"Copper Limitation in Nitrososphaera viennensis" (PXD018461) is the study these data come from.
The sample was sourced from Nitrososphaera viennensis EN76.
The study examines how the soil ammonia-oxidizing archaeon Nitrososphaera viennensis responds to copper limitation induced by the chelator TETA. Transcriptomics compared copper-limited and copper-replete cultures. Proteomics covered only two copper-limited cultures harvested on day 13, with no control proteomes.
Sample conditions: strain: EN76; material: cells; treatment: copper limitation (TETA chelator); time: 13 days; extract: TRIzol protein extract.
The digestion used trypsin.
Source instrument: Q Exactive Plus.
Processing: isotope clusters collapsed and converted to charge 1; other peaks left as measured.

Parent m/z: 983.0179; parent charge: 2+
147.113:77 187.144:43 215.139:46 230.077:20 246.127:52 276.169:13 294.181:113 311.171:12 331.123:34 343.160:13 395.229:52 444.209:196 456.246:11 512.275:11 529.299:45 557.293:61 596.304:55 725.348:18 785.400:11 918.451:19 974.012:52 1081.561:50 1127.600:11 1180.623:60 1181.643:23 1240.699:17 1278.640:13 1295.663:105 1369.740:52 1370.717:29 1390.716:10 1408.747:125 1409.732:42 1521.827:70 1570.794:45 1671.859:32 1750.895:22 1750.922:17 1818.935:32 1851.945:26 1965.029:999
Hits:
1) LTNDILDVSRIESNTFK [confident, 99%]
Mods: none | Precursor error: -0.1 ppm | Share of listed intensity explained: 93% | Bonds covered: 13 of 16 | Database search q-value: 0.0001 | Protein: histidine kinase (NVIE_001040, A0A060HFY7) | Residues: 419-435 | Species: Nitrososphaera viennensis | Observed mass: 1964.021 Da | Stretches of unproven order: N3-D4, S9-R10, S13-N14
Annotated peaks:
147.113	y1 +K
294.181	y2 +F
395.229	y3 +T
596.304	y5 +SN
725.348	y6 +E
1081.561	y9 +SRI
1180.623	y10 +V
1295.663	y11 +D
1408.747	y12 +L
1521.827	y13 +I
1750.895	y15 +ND
1851.945	y16 +T
215.139	b2 +LT
444.209	b4 +ND
557.293	b5 +I
785.400	b7 +LD
1127.600	b10 +VSR
1240.699	b11 +I
1369.740	b12 +E
1570.794	b14 +SN
1671.859	b15 +T
1818.935	b16 +F
276.169	y2-H2O
1278.640	y11-NH3
311.171	b3-H2O
187.144	a2
529.299	a5
974.012	precursor-H2O++
1965.029	precursor
230.077	internal ND
331.123	internal TND
343.160	internal NDI
456.246	internal NDIL